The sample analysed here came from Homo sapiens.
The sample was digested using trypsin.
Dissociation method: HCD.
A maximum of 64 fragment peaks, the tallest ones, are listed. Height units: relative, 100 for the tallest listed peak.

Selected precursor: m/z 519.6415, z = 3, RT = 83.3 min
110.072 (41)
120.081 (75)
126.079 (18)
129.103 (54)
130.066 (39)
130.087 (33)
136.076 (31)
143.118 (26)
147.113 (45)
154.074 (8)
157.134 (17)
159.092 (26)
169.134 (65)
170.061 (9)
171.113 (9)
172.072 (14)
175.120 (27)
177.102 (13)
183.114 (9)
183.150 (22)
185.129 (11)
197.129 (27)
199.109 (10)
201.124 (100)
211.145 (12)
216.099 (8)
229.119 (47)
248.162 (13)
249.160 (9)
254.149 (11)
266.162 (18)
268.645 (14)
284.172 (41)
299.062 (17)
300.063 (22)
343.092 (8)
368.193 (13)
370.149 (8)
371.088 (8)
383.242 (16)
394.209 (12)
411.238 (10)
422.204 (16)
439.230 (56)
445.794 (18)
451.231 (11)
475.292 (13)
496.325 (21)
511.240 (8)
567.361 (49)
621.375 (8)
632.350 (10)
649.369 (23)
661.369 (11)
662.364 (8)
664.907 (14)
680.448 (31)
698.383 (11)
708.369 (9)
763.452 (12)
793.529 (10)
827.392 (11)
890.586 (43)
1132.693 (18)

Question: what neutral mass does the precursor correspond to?
1555.903 Da, from (m/z − 1.00728) × 3.

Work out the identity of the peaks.
110.072  H immonium
129.103  y1-H2O
130.087  y1-NH3
147.113  y1
201.124  a2
229.119  b2
254.149  internal PVG
266.162  y2-H2O
284.172  y2
368.193  internal PVGN
383.242  y3
439.230  internal PVGNA
445.794  y8²⁺
496.325  y4
567.361  y5
664.907  y13²⁺
680.448  y6
793.529  y7
890.586  y8
1132.693  y11

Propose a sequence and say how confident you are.
1. VEPVGNAPLLALVHK, 99%

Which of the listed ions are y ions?
y1, y2, y3, y4, y5, y6, y7, y8, y11 and y13.